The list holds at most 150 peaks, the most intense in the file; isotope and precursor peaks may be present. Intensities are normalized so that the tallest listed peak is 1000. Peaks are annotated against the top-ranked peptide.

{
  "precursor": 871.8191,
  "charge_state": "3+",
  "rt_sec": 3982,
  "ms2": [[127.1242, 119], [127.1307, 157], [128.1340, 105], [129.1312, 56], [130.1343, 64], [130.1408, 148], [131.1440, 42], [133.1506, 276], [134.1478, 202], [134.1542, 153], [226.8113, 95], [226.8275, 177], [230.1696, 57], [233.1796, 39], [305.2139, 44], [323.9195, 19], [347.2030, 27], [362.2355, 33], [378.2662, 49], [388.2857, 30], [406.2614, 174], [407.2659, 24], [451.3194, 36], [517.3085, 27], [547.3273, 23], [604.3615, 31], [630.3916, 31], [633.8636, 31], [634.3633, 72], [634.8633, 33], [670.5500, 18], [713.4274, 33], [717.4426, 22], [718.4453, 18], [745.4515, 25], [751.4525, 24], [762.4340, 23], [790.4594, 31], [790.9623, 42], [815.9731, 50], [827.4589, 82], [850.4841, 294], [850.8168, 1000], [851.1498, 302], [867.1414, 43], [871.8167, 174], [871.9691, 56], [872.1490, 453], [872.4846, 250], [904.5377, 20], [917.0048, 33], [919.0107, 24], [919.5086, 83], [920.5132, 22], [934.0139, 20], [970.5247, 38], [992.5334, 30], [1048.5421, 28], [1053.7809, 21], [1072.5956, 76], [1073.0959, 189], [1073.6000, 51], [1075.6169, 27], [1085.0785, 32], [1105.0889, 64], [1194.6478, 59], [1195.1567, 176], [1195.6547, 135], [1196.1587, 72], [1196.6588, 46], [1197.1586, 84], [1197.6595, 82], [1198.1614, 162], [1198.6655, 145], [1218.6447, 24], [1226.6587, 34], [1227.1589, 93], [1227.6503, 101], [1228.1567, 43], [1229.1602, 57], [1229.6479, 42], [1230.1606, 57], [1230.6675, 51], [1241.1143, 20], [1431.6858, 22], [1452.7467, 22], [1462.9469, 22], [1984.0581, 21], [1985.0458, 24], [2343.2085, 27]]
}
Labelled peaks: y3 +ATR (347.2030); y5 +AV (517.3085); y6 +L (630.3916); b1 +[TMTpro]-T (406.2614); b3 +PT (604.3615); b4 +I (717.4426); b6 +SD (919.5086); b7 +E (1048.5421); b9++ +VK[TMTpro] (790.4594); b11++ +QE (919.0107); b12 +M[Oxidation] (1984.0581); b12++ (992.5334); y7-CH4SO (713.4274); y9-CH4SO (970.5247); a1 (378.2662); parent-CH4SO+++ (850.4841); parent+++ (871.8167); tag ion (305.2139); tag reporter (127.1242); tag reporter (127.1307); tag reporter (128.1340); tag reporter (129.1312); tag reporter (130.1343); tag reporter (130.1408); tag reporter (131.1440); tag reporter (133.1506); tag reporter (134.1478); tag reporter (134.1542); b1 13C (407.2659); b4 13C (718.4453); b9++ 13C (790.9623); parent+++ 13C (872.1490); parent+++ 13C2 (872.4846); b6 13C (920.5132); b12 13C (1985.0458)
Hits:
1. [TMTpro]-TPTISDEVK[TMTpro]QEM[Oxidation]LAVATR - highly likely, 90%
Modifications: a TMTpro tag on the N-terminus, a TMTpro tag on K9 and oxidation on M12
Mass error: +0.5 ppm
Share of listed intensity explained: 43%
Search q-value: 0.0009
Observed mass: 2612.435 Da
Order taken from the database: P2-T3, S5-D6, V8-K9, Q10-E11, A14-V15, A16-R18

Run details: Protein digestion was performed with trypsin. Mass spectrometer: Orbitrap Fusion Lumos.